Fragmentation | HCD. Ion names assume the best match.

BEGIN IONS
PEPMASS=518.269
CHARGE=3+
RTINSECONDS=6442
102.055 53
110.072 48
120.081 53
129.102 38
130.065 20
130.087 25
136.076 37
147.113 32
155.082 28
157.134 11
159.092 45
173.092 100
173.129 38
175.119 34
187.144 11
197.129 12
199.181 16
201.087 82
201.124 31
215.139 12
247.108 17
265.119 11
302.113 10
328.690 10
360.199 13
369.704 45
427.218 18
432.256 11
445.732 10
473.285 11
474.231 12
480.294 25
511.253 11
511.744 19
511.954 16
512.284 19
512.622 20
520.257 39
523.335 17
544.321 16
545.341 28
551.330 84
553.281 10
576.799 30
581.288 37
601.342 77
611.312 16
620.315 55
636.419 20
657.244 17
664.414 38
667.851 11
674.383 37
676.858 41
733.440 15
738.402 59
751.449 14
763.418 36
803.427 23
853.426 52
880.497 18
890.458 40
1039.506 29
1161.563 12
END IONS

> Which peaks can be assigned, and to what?
102.055 imm(E)
110.072 imm(H)
159.092 imm(W)
173.092 a2
173.129 internal-LS-28
175.119 y1
201.087 b2
201.124 internal-LS
302.113 internal-WD
360.199 y3
369.704 y7^2
427.218 y8^2
473.285 y4
511.253 y9-18^2
511.744 y9-17^2
520.257 y9^2
544.321 y5
576.799 y10^2
601.342 y6
611.312 y11-18^2
620.315 y11^2
667.851 y12-18^2
676.858 y12^2
738.402 y7
853.426 y8
1039.506 y9

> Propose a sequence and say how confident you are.
AELSLWDHGALANR, confident

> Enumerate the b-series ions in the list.
b2.

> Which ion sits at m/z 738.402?
For m/z 738.402, the assignment is y7: the last 7 residues (HGALANR), charge 1+.